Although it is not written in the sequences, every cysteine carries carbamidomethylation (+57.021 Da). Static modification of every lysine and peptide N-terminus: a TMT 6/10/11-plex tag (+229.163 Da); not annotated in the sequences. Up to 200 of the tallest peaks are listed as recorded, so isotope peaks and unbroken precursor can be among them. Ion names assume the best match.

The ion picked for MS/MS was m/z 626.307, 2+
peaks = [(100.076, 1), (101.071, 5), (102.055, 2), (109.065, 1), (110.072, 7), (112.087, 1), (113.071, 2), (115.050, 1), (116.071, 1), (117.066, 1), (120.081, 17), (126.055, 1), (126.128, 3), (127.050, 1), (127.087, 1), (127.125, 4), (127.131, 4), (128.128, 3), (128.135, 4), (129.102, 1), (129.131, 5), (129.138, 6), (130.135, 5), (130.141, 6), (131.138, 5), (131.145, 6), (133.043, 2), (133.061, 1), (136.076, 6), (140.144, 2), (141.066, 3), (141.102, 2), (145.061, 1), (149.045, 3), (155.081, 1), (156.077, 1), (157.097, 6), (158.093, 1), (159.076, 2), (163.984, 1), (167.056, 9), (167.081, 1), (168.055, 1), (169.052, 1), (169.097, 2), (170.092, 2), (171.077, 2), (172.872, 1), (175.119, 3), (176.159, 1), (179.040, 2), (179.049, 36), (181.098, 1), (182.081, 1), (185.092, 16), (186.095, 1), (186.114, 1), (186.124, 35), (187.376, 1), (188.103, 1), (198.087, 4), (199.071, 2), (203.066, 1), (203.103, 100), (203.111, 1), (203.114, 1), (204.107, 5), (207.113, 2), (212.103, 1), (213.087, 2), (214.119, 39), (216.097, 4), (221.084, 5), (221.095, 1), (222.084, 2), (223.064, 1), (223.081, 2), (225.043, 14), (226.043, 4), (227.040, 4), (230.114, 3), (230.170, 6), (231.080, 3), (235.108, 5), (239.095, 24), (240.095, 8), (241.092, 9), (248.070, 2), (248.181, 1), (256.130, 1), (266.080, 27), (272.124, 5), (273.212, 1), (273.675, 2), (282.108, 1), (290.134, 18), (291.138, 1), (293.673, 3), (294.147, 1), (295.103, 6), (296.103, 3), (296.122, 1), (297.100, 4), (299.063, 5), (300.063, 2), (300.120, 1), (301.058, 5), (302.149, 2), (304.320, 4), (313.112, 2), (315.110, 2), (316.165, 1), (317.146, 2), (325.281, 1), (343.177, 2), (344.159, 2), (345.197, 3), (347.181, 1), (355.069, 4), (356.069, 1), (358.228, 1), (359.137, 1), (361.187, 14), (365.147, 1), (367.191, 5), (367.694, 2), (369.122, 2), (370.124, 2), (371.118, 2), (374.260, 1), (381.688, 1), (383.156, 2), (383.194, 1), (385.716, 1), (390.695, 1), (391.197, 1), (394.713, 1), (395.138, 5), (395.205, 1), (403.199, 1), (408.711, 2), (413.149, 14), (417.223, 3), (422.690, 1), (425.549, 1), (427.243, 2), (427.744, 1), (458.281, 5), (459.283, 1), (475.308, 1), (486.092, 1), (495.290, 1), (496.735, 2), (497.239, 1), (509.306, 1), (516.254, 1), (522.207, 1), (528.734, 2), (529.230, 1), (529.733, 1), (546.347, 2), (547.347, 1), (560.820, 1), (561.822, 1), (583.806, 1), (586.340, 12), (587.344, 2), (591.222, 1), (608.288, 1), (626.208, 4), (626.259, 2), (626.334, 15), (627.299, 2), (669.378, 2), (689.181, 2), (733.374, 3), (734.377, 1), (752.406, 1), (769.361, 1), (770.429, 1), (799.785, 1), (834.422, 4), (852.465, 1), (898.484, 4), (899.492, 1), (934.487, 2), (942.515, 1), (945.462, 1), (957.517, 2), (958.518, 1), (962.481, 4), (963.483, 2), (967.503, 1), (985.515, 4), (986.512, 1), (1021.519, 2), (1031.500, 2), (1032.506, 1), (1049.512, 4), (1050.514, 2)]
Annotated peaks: 203.103 (y2 +PS), 290.134 (y3 +S), 345.197 (b1 +D), 458.281 (b2 +I), 586.340 (b3 +Q), 733.374 (b4 +M[+15.9949]), 834.422 (b5 +T), 962.481 (b6 +Q), 1049.512 (b7 +S), 185.092 (y2-H2O), 272.124 (y3-H2O), 669.378 (b4-CH4SO), 770.429 (b5-CH4SO), 898.484 (b6-CH4SO), 945.462 (b6-NH3), 985.515 (b7-CH4SO), 1031.500 (b7-H2O), 934.487 (a6), 1021.519 (a7), 317.146 (int TQS), 101.071 (immonium Q), 230.170 (whole tag), 126.128 (tag reporter), 127.125 (tag reporter), 127.131 (tag reporter), 128.128 (tag reporter), 128.135 (tag reporter), 129.131 (tag reporter), 129.138 (tag reporter), 130.135 (tag reporter), 130.141 (tag reporter), 131.138 (tag reporter), 131.145 (tag reporter), 186.095 (y2-H2O M+1), 204.107 (y2 M+1), 291.138 (y3 M+1), 459.283 (b2 M+1), 587.344 (b3 M+1), 734.377 (b4 M+1), 899.492 (b6-CH4SO M+1), 963.483 (b6 M+1), 986.512 (b7-CH4SO M+1), 1032.506 (b7-H2O M+1), 1050.514 (b7 M+1)
Peptide call: DIQM[+15.9949]TQSPS - 0.99
Mods: oxidation on M4; Monoisotopic mass: 1250.6016 Da; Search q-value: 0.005; Peptide ends: one end was not made by the enzyme

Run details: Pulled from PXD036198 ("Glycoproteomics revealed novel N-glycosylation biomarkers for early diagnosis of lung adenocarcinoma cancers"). Sample: Homo sapiens. Sample details: material: blood plasma; extract: HILIC-enriched N-glycopeptides, deglycosylated with PNGase F; mixed groups: stage I lung adenocarcinoma and healthy controls. Proteins were subjected to digestion with trypsin. The mass spectrometer used was Q Exactive HF, with HCD as the fragmentation method.